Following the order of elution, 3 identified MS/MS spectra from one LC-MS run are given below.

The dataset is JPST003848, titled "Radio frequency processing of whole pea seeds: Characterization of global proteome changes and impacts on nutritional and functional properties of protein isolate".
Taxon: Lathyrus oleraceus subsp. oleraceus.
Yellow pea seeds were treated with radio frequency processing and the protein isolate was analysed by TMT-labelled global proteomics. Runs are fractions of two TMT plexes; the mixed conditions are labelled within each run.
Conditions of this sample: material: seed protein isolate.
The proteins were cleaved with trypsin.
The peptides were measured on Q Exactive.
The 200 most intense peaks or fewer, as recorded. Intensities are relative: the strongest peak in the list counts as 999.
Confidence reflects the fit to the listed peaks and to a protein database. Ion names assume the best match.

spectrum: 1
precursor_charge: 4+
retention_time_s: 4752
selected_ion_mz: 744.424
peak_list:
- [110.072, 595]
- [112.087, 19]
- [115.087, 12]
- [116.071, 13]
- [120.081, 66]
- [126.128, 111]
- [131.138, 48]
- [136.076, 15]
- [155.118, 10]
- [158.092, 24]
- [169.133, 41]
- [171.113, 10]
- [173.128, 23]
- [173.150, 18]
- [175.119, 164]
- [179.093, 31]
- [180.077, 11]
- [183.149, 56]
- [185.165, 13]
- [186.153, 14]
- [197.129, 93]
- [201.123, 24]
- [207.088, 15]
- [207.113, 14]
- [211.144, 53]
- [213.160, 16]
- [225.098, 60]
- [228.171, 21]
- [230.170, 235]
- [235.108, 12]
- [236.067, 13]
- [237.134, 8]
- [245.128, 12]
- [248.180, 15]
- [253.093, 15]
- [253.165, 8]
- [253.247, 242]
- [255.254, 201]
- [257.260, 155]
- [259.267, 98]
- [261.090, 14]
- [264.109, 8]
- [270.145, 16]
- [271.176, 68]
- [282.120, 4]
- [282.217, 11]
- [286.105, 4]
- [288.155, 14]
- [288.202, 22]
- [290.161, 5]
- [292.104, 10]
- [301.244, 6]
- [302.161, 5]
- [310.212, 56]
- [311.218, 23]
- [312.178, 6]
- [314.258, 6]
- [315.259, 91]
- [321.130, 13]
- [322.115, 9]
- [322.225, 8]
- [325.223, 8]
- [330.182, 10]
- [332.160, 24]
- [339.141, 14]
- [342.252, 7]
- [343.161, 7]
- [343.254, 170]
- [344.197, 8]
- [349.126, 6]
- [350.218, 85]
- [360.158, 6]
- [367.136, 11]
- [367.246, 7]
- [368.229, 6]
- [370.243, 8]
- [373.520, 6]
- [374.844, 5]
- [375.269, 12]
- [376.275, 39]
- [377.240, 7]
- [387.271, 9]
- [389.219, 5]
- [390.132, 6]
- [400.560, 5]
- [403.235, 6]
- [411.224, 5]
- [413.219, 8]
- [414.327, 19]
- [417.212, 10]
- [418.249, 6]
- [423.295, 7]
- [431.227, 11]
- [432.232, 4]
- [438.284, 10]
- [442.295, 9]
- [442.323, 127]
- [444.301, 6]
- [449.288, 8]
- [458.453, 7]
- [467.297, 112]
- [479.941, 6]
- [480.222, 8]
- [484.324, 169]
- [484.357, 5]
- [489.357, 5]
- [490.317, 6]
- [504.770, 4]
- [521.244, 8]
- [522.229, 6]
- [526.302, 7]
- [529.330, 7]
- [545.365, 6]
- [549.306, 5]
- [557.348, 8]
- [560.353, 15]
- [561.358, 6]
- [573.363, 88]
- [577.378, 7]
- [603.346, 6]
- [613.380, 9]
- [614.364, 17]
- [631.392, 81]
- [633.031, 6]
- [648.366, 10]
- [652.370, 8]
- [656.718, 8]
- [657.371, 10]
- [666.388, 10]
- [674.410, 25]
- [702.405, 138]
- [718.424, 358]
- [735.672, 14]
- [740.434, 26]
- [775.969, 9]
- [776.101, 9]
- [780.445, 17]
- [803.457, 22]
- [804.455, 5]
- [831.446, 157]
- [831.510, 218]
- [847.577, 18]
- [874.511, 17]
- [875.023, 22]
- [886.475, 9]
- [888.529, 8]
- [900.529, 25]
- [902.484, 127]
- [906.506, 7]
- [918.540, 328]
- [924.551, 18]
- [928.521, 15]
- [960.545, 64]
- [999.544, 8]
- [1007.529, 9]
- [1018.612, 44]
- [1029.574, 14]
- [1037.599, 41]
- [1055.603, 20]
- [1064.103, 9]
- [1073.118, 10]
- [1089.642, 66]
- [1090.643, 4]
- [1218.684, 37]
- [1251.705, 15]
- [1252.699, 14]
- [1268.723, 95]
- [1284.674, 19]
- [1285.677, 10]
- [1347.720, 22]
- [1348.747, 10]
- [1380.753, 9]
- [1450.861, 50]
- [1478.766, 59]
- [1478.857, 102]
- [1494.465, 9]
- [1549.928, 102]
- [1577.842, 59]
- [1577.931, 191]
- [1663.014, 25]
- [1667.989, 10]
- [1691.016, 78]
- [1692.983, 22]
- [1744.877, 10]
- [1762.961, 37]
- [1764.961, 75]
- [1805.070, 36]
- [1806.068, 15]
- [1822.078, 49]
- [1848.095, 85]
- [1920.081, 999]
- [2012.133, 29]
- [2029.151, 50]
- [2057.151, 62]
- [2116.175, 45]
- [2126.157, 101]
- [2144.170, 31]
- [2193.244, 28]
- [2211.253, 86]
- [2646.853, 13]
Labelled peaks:
y1 +R	175.119
y2 +I	288.202
y3 +V	387.271
y4 +P	484.324
y5 +F	631.392
y6 +S	718.424
y7 +I	831.510
y8 +S	918.540
y9 +H	1055.603
y12 +GGD	1284.674
b1 +[+229.1629]-L	343.254
b2 +V	442.323
b3 +M	573.363
b4 +E	702.405
b5 +E	831.446
b6 +A	902.484
b7 +P	999.544
b9 +LR	1268.723
b11 +PL	1478.857
b12 +V	1577.931
b13 +L	1691.016
b15 +GG	1805.070
b16 +D	1920.081
b16++	960.545
b17 +H	2057.151
b18 +S	2144.170
y1-NH3	158.092
y2-NH3	271.176
y3-NH3	370.243
y4-NH3	467.297
y5-NH3	614.364
y8-H2O	900.529
y20-NH3++	1064.103
b9-NH3	1251.705
b10-NH3	1348.747
b18-H2O	2126.157
a1	315.259
a2	414.327
a3	545.365
a4	674.410
a5	803.457
a11	1450.861
a12	1549.928
a13	1663.014
a17	2029.151
a18	2116.175
PV-CO internal	169.133
LG internal	171.113
SI-CO internal	173.128
PL-CO internal	183.149
LV-CO internal	185.165
PV internal	197.129
SI internal	201.123
HS-H2O internal	207.088
SF-CO internal	207.113
PL internal	211.144
LV internal	213.160
HS internal	225.098
SF internal	235.108
FP internal	245.128
DH internal	253.093
ME internal	261.090
SIS-H2O internal	270.145
SIS internal	288.155
PLV internal	310.212
SFP internal	332.160
LGGD internal	343.161
FPV internal	344.197
VME internal	360.158
GGDH internal	367.136
PLR internal	367.246
MEE internal	390.132
EAPL internal	411.224
PLVL internal	423.295
SFPV internal	431.227
APLR internal	438.284
PLRPL internal	577.378
Imm-H	110.072
Imm-R-NH3	112.087
Imm-F	120.081
intact tag	230.170
reporter ion	126.128
reporter ion	131.138
PLV internal isotope	311.218
SFPV internal isotope	432.232
a5 isotope	804.455
b9-NH3 isotope	1252.699
y12 isotope	1285.677
b15 isotope	1806.068
Match: [+229.1629]-LVMEEAPLRPLVLGGDHSISFPVIR
Reliability: secure
Mods: a TMT 6/10/11-plex tag on the N-terminus
Backbone bonds with an ion: 21 of 24
Measured neutral mass: 2973.667 Da
Residues whose order the peaks leave open: L8-R9, P10-L11

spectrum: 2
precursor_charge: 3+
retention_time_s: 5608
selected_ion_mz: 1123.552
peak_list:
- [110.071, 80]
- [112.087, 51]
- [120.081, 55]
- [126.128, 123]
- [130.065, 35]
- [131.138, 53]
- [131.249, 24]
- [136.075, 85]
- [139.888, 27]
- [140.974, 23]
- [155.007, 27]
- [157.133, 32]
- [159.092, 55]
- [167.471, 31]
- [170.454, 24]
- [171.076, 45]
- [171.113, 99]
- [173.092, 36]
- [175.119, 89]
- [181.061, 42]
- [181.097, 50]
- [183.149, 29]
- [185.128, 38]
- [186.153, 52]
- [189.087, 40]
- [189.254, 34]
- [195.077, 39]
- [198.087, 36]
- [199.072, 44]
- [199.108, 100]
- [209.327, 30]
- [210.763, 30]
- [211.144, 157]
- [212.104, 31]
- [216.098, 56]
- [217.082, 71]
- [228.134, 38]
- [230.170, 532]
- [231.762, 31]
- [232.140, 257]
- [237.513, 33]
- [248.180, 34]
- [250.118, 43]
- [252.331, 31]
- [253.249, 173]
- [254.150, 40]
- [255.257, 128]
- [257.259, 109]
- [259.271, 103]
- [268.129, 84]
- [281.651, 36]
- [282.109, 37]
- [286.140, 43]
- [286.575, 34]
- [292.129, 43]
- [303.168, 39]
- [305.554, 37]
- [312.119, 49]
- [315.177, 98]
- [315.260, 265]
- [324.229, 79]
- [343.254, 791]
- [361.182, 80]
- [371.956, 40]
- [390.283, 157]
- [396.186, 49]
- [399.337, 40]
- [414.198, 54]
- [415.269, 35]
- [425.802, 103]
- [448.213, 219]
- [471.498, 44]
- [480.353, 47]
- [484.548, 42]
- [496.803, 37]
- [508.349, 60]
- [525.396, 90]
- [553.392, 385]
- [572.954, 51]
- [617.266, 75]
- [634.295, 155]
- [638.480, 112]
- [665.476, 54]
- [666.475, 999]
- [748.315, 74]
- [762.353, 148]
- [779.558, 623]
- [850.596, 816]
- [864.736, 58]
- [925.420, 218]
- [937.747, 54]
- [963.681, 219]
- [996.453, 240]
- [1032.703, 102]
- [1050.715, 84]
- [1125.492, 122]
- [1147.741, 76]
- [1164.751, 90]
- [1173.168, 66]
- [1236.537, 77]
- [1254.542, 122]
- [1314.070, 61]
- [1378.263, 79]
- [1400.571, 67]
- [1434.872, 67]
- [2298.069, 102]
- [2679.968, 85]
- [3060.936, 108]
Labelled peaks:
y1 +R	175.119
y2 +G	232.140
y3 +E	361.182
y3++	181.097
y4 +S	448.213
y5 +W	634.295
y6 +Q	762.353
y7 +Y	925.420
y8 +A	996.453
y9 +E	1125.492
y10 +E	1254.542
b1 +[+229.1629]-I	343.254
b3 +PL	553.392
b4 +I	666.475
b5 +L	779.558
b6 +A	850.596
b7 +L	963.681
b8 +S	1050.715
b9 +N	1164.751
y4-NH3++	216.098
y5-NH3	617.266
y10-H2O	1236.537
b8-H2O	1032.703
a1	315.260
a3	525.396
a4	638.480
LA-CO internal	157.133
TS-H2O internal	171.076
PT-CO internal	171.113
TA internal	173.092
PL-CO internal	183.149
LA internal	185.128
TS internal	189.087
SE-H2O internal	199.072
PT internal	199.108
PL internal	211.144
NP internal	212.104
SE internal	217.082
PTS-H2O internal	268.129
PTS internal	286.140
YQ internal	292.129
PLI internal	324.229
PTSQ internal	414.198
PLILA internal	508.349
Imm-R-NH3	112.087
Imm-Y	136.075
Imm-W	159.092
intact tag	230.170
reporter ion	126.128
reporter ion	131.138
Match: [+229.1629]-IPLILALSNPTSQSEC[+45.9877]TAEEAYQWSEGR
Reliability: probable
Measured neutral mass: 3367.634 Da

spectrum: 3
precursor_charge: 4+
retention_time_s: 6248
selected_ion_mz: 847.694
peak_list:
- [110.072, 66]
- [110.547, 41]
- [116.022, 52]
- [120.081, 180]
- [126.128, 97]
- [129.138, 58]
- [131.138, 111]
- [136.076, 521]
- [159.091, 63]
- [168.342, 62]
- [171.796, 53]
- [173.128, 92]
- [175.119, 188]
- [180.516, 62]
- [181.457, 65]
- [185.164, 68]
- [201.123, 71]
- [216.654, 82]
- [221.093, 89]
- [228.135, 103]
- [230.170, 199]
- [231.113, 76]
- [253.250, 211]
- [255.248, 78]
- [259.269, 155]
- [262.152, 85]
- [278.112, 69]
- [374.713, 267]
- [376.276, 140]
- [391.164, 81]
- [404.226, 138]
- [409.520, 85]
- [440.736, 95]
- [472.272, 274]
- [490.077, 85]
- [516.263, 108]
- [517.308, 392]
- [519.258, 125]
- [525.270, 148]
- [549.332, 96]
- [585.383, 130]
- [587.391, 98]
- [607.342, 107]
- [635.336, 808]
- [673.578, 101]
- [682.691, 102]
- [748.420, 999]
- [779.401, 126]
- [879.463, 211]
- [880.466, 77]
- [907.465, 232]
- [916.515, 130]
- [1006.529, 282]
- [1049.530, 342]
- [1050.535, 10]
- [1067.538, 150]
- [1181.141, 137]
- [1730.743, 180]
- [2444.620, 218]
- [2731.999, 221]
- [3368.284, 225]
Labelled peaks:
y1 +R	175.119
y2 +S	262.152
y4 +AA	404.226
y5 +L	517.308
y7 +FD	779.401
y8 +Q	907.465
y9 +V	1006.529
b3 +[+229.1629]-GGQ	472.272
b4 +Y	635.336
b5 +L	748.420
b6 +M	879.463
b8 +TS	1067.538
b8-H2O	1049.530
a4	607.342
SI-CO internal	173.128
SI internal	201.123
GY internal	221.093
NL internal	228.135
GGY internal	278.112
QFD internal	391.164
Imm-F	120.081
Imm-Y	136.076
intact tag	230.170
reporter ion	126.128
reporter ion	129.138
reporter ion	131.138
b6 isotope	880.466
b8-H2O isotope	1050.535
Match: [+229.1629]-GGQYLMTSIVLGGYQLEDNLVQFDLAASR
Reliability: probable
Mods: a TMT 6/10/11-plex tag on the N-terminus
Backbone bonds with an ion: 12 of 28
Measured neutral mass: 3386.747 Da
Residues whose order the peaks leave open: G1-Q3, T7-S8, I9-L20, F23-D24